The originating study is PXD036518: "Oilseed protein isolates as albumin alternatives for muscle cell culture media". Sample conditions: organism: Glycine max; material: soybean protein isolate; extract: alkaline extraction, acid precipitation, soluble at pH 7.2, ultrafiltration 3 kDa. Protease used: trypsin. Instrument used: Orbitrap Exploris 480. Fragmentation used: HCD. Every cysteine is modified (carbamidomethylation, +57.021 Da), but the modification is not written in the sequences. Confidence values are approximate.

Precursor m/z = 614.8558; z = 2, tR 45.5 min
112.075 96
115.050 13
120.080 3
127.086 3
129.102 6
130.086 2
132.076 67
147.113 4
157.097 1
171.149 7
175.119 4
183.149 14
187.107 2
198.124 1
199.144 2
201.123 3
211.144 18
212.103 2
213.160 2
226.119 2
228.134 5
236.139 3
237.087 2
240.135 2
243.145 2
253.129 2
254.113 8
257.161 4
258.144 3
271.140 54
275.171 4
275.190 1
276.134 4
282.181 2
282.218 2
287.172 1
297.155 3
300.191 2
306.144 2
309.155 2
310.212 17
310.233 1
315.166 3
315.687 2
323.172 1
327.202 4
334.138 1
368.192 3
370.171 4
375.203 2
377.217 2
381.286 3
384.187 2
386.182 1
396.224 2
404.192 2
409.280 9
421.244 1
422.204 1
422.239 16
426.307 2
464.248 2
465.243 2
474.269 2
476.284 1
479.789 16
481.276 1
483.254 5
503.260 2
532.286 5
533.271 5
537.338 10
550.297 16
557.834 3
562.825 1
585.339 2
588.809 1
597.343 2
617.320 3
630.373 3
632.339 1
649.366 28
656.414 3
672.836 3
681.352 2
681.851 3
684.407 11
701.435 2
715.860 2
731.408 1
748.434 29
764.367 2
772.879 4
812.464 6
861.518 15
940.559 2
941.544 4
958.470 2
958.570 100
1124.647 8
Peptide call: NK[Formyl]PLVVQFQK (0.90)
Mods: formylation on K2
Chemical formula: C57H93N15O15
Precursor error: -0.4 ppm
Share of listed intensity explained: 60%
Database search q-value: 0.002
Ions assigned: [(120.08, "immonium F"), (129.10, "y1-H2O"), (130.09, "y1-NH3"), (147.11, "y1"), (171.15, "internal VV-CO"), (183.15, "internal PL-CO"), (199.14, "internal VV"), (211.14, "internal PL"), (213.16, "internal LV"), (228.13, "internal VQ"), (243.15, "a2"), (253.13, "b2-H2O"), (254.11, "b2-NH3"), (257.16, "y2-H2O"), (258.14, "y2-NH3"), (271.14, "b2"), (275.17, "y2"), (276.13, "internal QF"), (310.21, "internal PLV"), (327.20, "internal VVQ"), (368.19, "b3"), (375.20, "internal VQF"), (404.19, "internal QFQ"), (409.28, "internal PLVV"), (422.24, "y3"), (464.25, "b4-NH3"), (474.27, "internal VVQF"), (479.79, "y8 2+"), (481.28, "b4"), (503.26, "internal VQFQ"), (532.29, "y4-H2O"), (533.27, "y4-NH3"), (537.34, "internal PLVVQ"), (550.30, "y4"), (557.83, "y9 2+"), (632.34, "y5-NH3"), (649.37, "y5"), (684.41, "internal PLVVQF"), (731.41, "y6-NH3"), (748.43, "y6"), (861.52, "y7"), (941.54, "y8-NH3"), (958.57, "y8")]